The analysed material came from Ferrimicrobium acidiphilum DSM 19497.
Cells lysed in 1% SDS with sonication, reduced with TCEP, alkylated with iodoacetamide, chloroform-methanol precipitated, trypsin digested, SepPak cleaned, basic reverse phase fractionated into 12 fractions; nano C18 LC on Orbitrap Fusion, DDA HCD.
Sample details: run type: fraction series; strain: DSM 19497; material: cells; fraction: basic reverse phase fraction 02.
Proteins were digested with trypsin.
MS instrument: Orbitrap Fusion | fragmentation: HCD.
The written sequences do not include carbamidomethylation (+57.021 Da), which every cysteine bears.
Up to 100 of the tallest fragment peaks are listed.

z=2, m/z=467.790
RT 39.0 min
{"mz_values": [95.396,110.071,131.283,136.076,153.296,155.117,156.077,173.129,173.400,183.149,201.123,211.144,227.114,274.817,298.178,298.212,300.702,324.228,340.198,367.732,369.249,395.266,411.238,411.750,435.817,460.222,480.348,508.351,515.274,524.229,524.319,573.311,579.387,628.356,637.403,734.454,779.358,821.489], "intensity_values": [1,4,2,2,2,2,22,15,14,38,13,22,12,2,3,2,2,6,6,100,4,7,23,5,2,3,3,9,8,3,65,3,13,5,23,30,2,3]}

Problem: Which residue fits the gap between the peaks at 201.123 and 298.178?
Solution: The interval measures 97.055 and matches proline (P), residue mass 97.053.

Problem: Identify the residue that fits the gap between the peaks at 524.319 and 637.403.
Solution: The gap is 113.084, which matches leucine or isoleucine (L/I), residue mass 113.084.

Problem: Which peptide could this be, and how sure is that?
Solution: {"LSPILALAH": "high, 99%"}

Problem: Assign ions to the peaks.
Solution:
ion	m/z
y7(2+)	367.732
y5	524.319
PI-CO internal	183.149
y7	734.454
y6	637.403
y4	411.238
y1	156.077
PI internal	211.144
a2	173.129
PILALA internal	579.387
b2	201.123
y2	227.114
PILAL internal	508.351
PILA internal	395.266
PIL internal	324.228
y3	340.198
LALA internal	369.249
Imm-H	110.071
y8	821.489
b3	298.178
ILA internal	298.212

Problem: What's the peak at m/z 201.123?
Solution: The ion b2 accounts for m/z 201.123: the first 2 residues (LS), charge 1+.